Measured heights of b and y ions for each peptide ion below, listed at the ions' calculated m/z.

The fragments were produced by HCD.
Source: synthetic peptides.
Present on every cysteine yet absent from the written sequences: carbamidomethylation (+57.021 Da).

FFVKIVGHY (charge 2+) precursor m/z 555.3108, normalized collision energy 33
(182.081,220)(y1) (295.144,999)(b2) (319.140,364)(y2)
(358.708,122)(y6^2+) (376.162,428)(y3) (394.213,123)(b3)
(408.242,149)(y7^2+) (464.774,165)(b8^2+) (475.230,431)(y4)
(481.777,212)(y8^2+) (522.307,40)(b4) (588.314,586)(y5)
(635.392,130)(b5) (716.409,778)(y6) (734.460,67)(b6)
(791.481,190)(b7) (815.477,768)(y7) (928.540,66)(b8)
(962.546,136)(y8)

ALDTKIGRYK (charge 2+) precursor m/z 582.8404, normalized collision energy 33
(147.113,87)(y1) (185.128,258)(b2) (300.155,201)(b3)
(310.176,46)(y2) (318.695,14)(y5^2+) (382.742,104)(y6^2+)
(401.203,98)(b4) (428.256,12)(b8^2+) (433.266,292)(y7^2+)
(466.277,28)(y3) (490.780,267)(y8^2+) (509.788,38)(b9^2+)
(523.299,547)(y4) (529.298,28)(b5) (547.322,136)(y9^2+)
(636.383,999)(y5) (642.382,61)(b6) (764.478,369)(y6)
(855.505,26)(b8) (865.525,361)(y7) (980.552,527)(y8)
(1018.568,15)(b9) (1093.636,14)(y9)

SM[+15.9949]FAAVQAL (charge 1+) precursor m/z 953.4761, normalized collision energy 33
(132.102,115)(y1) (203.139,16)(y2) (235.075,999)(b2)
(331.198,91)(y3) (382.143,991)(b3) (430.266,20)(y4)
(453.180,736)(b4) (524.217,656)(b5) (623.286,150)(b6)
(751.344,41)(b7) (822.381,30)(b8)

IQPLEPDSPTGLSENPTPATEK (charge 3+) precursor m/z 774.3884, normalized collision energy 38
(147.113,201)(y1) (242.150,597)(b2) (276.155,111)(y2)
(372.200,52)(y7^2+) (377.203,305)(y3) (448.240,92)(y4)
(545.293,999)(y5) (622.312,45)(y12^2+) (646.341,116)(y6)
(743.393,430)(y7) (857.436,124)(y8) (986.479,66)(y9)
(1073.511,86)(y10) (1243.616,55)(y12)

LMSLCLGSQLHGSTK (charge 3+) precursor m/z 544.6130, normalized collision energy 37
(147.113,127)(y1) (245.132,245)(b2) (248.160,55)(y2)
(332.164,128)(b3) (335.193,61)(y3) (392.214,320)(y4)
(429.227,28)(y8^2+) (457.738,94)(y9^2+) (514.280,69)(y10^2+)
(529.273,413)(y5) (594.296,185)(y11^2+) (642.357,206)(y6)
(694.354,68)(y13^2+) (770.416,98)(y7) (857.448,185)(y8)
(914.469,999)(y9) (1027.553,411)(y10) (1187.584,172)(y11)

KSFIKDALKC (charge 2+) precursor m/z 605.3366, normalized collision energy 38
(179.048,999)(y1) (216.134,102)(b2) (307.143,539)(y2)
(363.203,93)(b3) (367.697,27)(y6^2+) (420.228,90)(y3)
(424.239,6)(y7^2+) (476.287,126)(b4) (491.265,80)(y4)
(497.773,13)(y8^2+) (516.316,23)(b9^2+) (604.382,75)(b5)
(606.292,111)(y5) (719.409,43)(b6) (734.387,177)(y6)
(790.446,98)(b7) (847.471,61)(y7) (903.530,138)(b8)
(994.539,41)(y8) (1031.625,9)(b9) (1081.571,65)(y9)

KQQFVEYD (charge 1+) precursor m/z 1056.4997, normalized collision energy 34
(134.045,113)(y1) (257.161,826)(b2) (297.108,273)(y2)
(385.219,883)(b3) (426.151,74)(y3) (532.288,627)(b4)
(631.356,999)(b5) (672.288,42)(y5) (760.399,615)(b6)
(800.346,86)(y6) (923.462,268)(b7)

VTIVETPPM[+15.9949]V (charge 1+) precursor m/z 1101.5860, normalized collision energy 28
(201.123,6)(b2) (265.122,12)(y2) (314.207,12)(b3)
(362.174,56)(y3) (413.276,13)(b4) (459.227,999)(y4)
(560.275,117)(y5) (643.366,13)(b6) (689.317,7)(y6)
(740.419,14)(b7) (788.386,5)(y7) (984.507,5)(b9)

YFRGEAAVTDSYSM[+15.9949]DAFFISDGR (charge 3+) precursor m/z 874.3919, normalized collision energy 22
(232.140,162)(y2) (347.167,132)(y3) (434.199,999)(y4)
(447.727,58)(b8^2+) (498.251,54)(b9^2+) (547.283,480)(y5)
(555.764,55)(b10^2+) (587.763,52)(y10^2+) (599.280,143)(b11^2+)
(631.280,187)(y11^2+) (680.812,62)(b12^2+) (694.352,593)(y6)
(712.811,85)(y12^2+) (724.328,105)(b13^2+) (724.341,105)(b6)
(756.327,88)(y13^2+) (795.378,166)(b7) (797.846,56)(b14^2+)
(841.420,511)(y7) (855.359,325)(b15^2+) (864.365,120)(y15^2+)
(890.878,358)(b16^2+) (894.447,292)(b8) (912.457,248)(y8)
(964.412,208)(b17^2+) (995.495,122)(b9) (1027.484,298)(y9)
(1037.946,186)(b18^2+) (1094.488,200)(b19^2+) (1110.521,134)(b10)
(1138.004,42)(b20^2+) (1174.520,147)(y10) (1197.553,179)(b11)
(1261.552,366)(y11) (1360.617,122)(b12) (1424.615,53)(y12)